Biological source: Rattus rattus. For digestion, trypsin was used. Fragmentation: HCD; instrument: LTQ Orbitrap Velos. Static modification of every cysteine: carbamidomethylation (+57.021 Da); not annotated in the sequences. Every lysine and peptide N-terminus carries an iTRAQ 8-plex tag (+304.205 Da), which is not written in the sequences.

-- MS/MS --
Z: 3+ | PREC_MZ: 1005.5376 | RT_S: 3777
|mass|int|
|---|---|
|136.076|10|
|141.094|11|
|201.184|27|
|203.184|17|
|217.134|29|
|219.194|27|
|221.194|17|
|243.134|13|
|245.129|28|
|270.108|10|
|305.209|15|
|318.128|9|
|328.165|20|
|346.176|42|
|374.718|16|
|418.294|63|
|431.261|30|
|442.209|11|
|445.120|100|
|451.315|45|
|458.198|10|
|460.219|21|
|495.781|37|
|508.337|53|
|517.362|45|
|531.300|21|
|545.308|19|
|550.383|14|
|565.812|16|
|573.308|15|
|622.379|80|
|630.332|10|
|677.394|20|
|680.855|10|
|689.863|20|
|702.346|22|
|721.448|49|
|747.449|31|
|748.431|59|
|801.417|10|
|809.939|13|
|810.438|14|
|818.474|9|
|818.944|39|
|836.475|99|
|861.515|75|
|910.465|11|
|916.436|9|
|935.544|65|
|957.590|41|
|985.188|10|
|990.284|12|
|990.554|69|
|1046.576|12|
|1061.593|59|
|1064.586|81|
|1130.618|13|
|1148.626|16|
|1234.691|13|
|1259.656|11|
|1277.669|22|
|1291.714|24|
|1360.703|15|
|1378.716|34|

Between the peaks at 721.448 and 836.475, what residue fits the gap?
Gap: 115.027 | Match: aspartate (D) | Residue mass: 115.027

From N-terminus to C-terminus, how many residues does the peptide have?
Its length is 23 residues.

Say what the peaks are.
y5 at 836.475, y7 at 1064.586, y3 at 622.379, b5 at 861.515, b6 at 990.554, y6 at 935.544, b1 at 418.294, b4 at 748.431, b7 at 1061.593, y2 at 508.337, y4 at 721.448, y1 at 451.315, b2 at 517.362, int(TPF) at 346.176, y13++ at 818.944, b10 at 1378.716, int(PF-CO) at 217.134, int(PF) at 245.129, y10 at 1291.714, b9 at 1277.669, int(PFTGG) at 460.219, int(TPF-H2O) at 328.165, b3 at 677.394, b8 at 1148.626, int(PFTGGI) at 573.308, b10-H2O at 1360.703, tag ion at 305.209, y13-H2O++ iso1 at 810.438, int(IE) at 243.134, y9 at 1234.691, y13-H2O++ at 809.939, b8-H2O at 1130.618, y7-H2O at 1046.576, b9-H2O at 1259.656, int(SET) at 318.128

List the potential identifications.
IVCAIEASETPFTGGIEVDVNGK (99%)

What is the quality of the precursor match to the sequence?
Calculation gives m/z 1005.5370, hence an error of +0.6 ppm.